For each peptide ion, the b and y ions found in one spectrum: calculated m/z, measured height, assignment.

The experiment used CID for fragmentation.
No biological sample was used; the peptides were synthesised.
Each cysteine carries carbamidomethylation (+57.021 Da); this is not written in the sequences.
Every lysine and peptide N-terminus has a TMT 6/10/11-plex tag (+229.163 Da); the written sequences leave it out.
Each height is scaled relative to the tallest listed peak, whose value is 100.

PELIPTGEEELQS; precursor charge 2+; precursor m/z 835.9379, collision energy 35
(456.266 : 1) <b2>
(569.350 : 6) <b3>
(605.278 : 2) <y5>
(682.434 : 100) <b4>
(734.320 : 4) <y6>
(779.486 : 2) <b5>
(791.342 : 2) <y7>
(880.534 : 3) <b6>
(937.556 : 1) <b7>
(989.442 : 52) <y9>
(1066.598 : 6) <b8>
(1102.526 : 2) <y10>
(1195.641 : 3) <b9>
(1324.683 : 10) <b10>
(1437.767 : 16) <b11>

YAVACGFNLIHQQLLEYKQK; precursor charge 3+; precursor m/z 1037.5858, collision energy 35
(376.276 : 25) <y1>
(393.234 : 25) <b1>
(464.271 : 36) <b2>
(504.334 : 21) <y2>
(512.831 : 21) <y4 2+>
(563.339 : 43) <b3>
(577.353 : 7) <y5 2+>
(633.895 : 7) <y6 2+>
(634.376 : 36) <b4>
(690.437 : 4) <y7 2+>
(738.387 : 21) <b11 2+>
(754.466 : 11) <y8 2+>
(794.407 : 36) <b5>
(802.416 : 46) <b12 2+>
(818.495 : 25) <y9 2+>
(851.428 : 29) <b6>
(861.592 : 43) <y3>
(866.446 : 96) <b13 2+>
(887.025 : 68) <y10 2+>
(922.988 : 39) <b14 2+>
(943.567 : 43) <y11 2+>
(979.530 : 54) <b15 2+>
(998.497 : 57) <b7>
(1000.109 : 61) <y12 2+>
(1024.656 : 50) <y4>
(1044.051 : 7) <b16 2+>
(1057.130 : 14) <y13 2+>
(1112.540 : 39) <b8>
(1125.583 : 18) <b17 2+>
(1130.665 : 18) <y14 2+>
(1153.698 : 54) <y5>
(1159.175 : 54) <y15 2+>
(1225.624 : 68) <b9>
(1239.191 : 61) <y16 2+>
(1266.782 : 68) <y6>
(1274.709 : 100) <y17 2+>
(1304.212 : 25) <b18 2+>
(1324.243 : 29) <y18 2+>
(1338.708 : 86) <b10>
(1359.762 : 89) <y19 2+>
(1368.241 : 71) <b19 2+>
(1379.866 : 46) <y7>
(1475.767 : 25) <b11>
(1507.925 : 39) <y8>
(1603.825 : 7) <b12>
(1635.983 : 32) <y9>
(1731.884 : 7) <b13>
(1773.042 : 29) <y10>
(1844.968 : 7) <b14>
(1886.126 : 4) <y11>
(1958.052 : 4) <b15>

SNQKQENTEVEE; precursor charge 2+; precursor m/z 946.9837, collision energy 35
(431.245 : 1) <b2>
(559.304 : 1) <b3>
(587.335 : 14) <b6 2+>
(644.357 : 12) <b7 2+>
(694.880 : 20) <b8 2+>
(720.305 : 2) <y6>
(759.402 : 100) <b9 2+>
(808.936 : 64) <b10 2+>
(849.347 : 2) <y7>
(873.457 : 79) <b11 2+>
(916.562 : 5) <b4>
(1044.620 : 3) <b5>
(1173.663 : 5) <b6>
(1287.706 : 3) <b7>
(1334.664 : 2) <y9>
(1388.753 : 2) <b8>
(1517.796 : 1) <b9>

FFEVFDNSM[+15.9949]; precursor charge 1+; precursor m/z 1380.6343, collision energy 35
(524.307 : 6) <b2>
(653.350 : 31) <b3>
(752.418 : 33) <b4>
(899.486 : 24) <b5>
(1004.403 : 1) <y8>
(1014.513 : 100) <b6>
(1128.556 : 29) <b7>
(1215.588 : 30) <b8>

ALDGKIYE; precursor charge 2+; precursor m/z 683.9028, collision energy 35
(301.207 : 8) <b1>
(414.291 : 6) <b2>
(472.302 : 18) <b5 2+>
(529.318 : 100) <b3>
(586.340 : 1) <b4>
(610.376 : 35) <b7 2+>
(781.466 : 1) <y4>
(838.487 : 65) <y5>
(953.514 : 9) <y6>
(1066.598 : 9) <y7>

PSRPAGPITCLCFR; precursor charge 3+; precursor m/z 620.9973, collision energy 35
(285.682 : 15) <b3 2+>
(322.187 : 6) <y2>
(369.727 : 6) <b5 2+>
(398.237 : 25) <b6 2+>
(414.255 : 12) <b2>
(428.694 : 4) <y6 2+>
(446.764 : 17) <b7 2+>
(482.218 : 27) <y3>
(485.236 : 6) <y7 2+>
(503.306 : 27) <b8 2+>
(533.762 : 21) <y8 2+>
(553.830 : 46) <b9 2+>
(562.273 : 17) <y9 2+>
(570.356 : 35) <b3>
(595.302 : 42) <y4>
(597.792 : 10) <y10 2+>
(633.845 : 35) <b10 2+>
(646.318 : 10) <y11 2+>
(667.409 : 2) <b4>
(690.387 : 71) <b11 2+>
(738.446 : 8) <b5>
(755.333 : 29) <y5>
(767.885 : 4) <y13 2+>
(770.402 : 100) <b12 2+>
(795.467 : 4) <b6>
(843.937 : 50) <b13 2+>
(856.380 : 71) <y6>
(969.464 : 8) <y7>
(1005.604 : 2) <b8>
(1066.517 : 10) <y8>
(1123.539 : 8) <y9>
(1194.576 : 2) <y10>
(1291.629 : 10) <y11>

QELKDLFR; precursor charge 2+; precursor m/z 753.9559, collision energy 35
(322.187 : 3) <y2>
(358.229 : 5) <b1>
(435.271 : 78) <y3>
(479.310 : 1) <b4 2+>
(487.271 : 16) <b2>
(510.824 : 8) <y6 2+>
(536.824 : 20) <b5 2+>
(550.298 : 8) <y4>
(575.345 : 1) <y7 2+>
(593.366 : 6) <b6 2+>
(600.355 : 5) <b3>
(666.900 : 26) <b7 2+>
(907.556 : 6) <y5>
(957.613 : 9) <b4>
(1020.640 : 18) <y6>
(1072.640 : 100) <b5>
(1149.683 : 9) <y7>
(1185.724 : 4) <b6>
(1332.793 : 19) <b7>

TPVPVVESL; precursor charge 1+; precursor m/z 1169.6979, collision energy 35
(331.218 : 5) <b1>
(428.271 : 1) <b2>
(447.245 : 2) <y4>
(527.339 : 84) <b3>
(546.313 : 1) <y5>
(624.392 : 5) <b4>
(643.366 : 59) <y6>
(723.460 : 67) <b5>
(742.435 : 1) <y7>
(822.529 : 62) <b6>
(839.487 : 55) <y8>
(951.571 : 100) <b7>
(1038.603 : 54) <b8>

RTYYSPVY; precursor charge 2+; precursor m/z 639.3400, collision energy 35
(281.150 : 2) <y2>
(378.202 : 12) <y3>
(386.271 : 3) <b1>
(407.226 : 6) <b4 2+>
(450.742 : 20) <b5 2+>
(465.234 : 5) <y4>
(487.319 : 1) <b2>
(499.269 : 34) <b6 2+>
(548.803 : 100) <b7 2+>
(650.382 : 2) <b3>
(813.446 : 11) <b4>
(900.478 : 24) <b5>
(1096.599 : 12) <b7>

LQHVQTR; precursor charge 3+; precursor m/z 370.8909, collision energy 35
(175.119 : 8) <y1>
(252.150 : 11) <y4 2+>
(276.167 : 13) <y2>
(304.690 : 82) <b3 2+>
(320.680 : 18) <y5 2+>
(343.254 : 8) <b1>
(354.224 : 34) <b4 2+>
(384.709 : 1) <y6 2+>
(404.225 : 100) <y3>
(418.253 : 9) <b5 2+>
(468.777 : 4) <b6 2+>
(471.313 : 70) <b2>
(503.294 : 64) <y4>
(608.372 : 43) <b3>
(640.353 : 4) <y5>
(707.440 : 2) <b4>

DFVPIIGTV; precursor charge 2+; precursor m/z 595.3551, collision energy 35
(219.134 : 8) <y2>
(276.155 : 25) <y3>
(389.239 : 50) <y4>
(492.266 : 21) <b2>
(502.324 : 4) <y5>
(698.445 : 21) <y7>
(801.471 : 100) <b5>
(914.555 : 71) <b6>
(971.576 : 17) <b7>